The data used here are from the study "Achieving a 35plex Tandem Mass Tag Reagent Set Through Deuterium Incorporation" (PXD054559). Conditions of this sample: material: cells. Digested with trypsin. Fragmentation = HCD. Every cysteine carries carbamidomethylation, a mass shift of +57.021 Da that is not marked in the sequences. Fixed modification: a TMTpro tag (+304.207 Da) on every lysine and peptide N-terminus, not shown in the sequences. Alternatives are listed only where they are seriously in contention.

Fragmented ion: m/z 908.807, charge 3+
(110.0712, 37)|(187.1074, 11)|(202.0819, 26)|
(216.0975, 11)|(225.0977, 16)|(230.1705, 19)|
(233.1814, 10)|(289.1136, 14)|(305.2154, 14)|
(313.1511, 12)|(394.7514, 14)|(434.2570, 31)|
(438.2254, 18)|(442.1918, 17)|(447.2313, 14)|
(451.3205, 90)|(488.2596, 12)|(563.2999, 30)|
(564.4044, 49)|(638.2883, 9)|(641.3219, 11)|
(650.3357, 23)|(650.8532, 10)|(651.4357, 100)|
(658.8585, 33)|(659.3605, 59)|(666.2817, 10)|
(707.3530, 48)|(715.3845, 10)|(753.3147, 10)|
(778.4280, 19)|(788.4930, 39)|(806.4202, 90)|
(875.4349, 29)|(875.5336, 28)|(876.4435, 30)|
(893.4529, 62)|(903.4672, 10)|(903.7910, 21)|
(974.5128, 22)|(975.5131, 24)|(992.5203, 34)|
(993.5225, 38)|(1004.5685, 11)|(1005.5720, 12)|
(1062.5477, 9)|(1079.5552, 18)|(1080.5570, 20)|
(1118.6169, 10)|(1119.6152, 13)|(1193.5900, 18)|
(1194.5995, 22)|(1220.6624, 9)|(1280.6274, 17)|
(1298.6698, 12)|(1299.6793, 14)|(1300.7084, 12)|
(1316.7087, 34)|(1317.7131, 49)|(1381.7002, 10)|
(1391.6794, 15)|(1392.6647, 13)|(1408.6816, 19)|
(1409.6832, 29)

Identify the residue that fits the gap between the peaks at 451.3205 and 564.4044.
Difference 113.0839, in line with leucine or isoleucine (L/I) (residue mass 113.0841).

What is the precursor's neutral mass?
That works out to 2723.399 Da: (m/z − 1.00728) × 3.

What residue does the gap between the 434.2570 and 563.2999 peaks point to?
Spacing 129.0429 -> glutamate (E), residue mass 129.0426.

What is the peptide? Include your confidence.
EESGVSVSNSQPTNESHSIK
Assignment confidence: almost certain, 99%

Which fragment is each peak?
651.4357 y3 | 806.4202 b5 | 451.3205 y1 | 893.4529 b6 | 1317.7131 y9 13C | 564.4044 y2 | 707.3530 b4 | 788.4930 y4 | 993.5225 b7 13C | 110.0712 imm(H) | 992.5203 b7 | 1316.7087 y9 | 658.8585 y9++ | 434.2570 b1 | 876.4435 b6-H2O 13C | 563.2999 b2 | 1409.6832 b11 13C | 875.4349 b6-H2O | 875.5336 y5 | 202.0819 SN internal | 975.5131 b7-H2O 13C | 650.3357 b3 | 1194.5995 b9 13C | 974.5128 b7-H2O | 1080.5570 b8 13C | 778.4280 a5 | 1408.6816 b11 | 1193.5900 b9 | 1079.5552 b8 | 1280.6274 b10 | 442.1918 PTNE internal | 225.0977 SH internal | 394.7514 y4++ | 1299.6793 y9-NH3 | 289.1136 SNS internal | 305.2154 intact tag | 1119.6152 y7 13C | 313.1511 SQP internal | 1005.5720 y6 13C | 216.0975 SQ internal | 187.1074 VS internal | 1004.5685 y6 | 666.2817 PTNESH internal | 1118.6169 y7

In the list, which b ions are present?
b1, b2, b3, b4, b5, b6, b7, b8, b9, b10 and b11.

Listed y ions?
y1, y2, y3, y4, y5, y6, y7 and y9.

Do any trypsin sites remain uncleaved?
Zero.

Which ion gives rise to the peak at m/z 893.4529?
The m/z 893.4529 peak is b6, meaning the first 6 residues (EESGVS), charge 1+.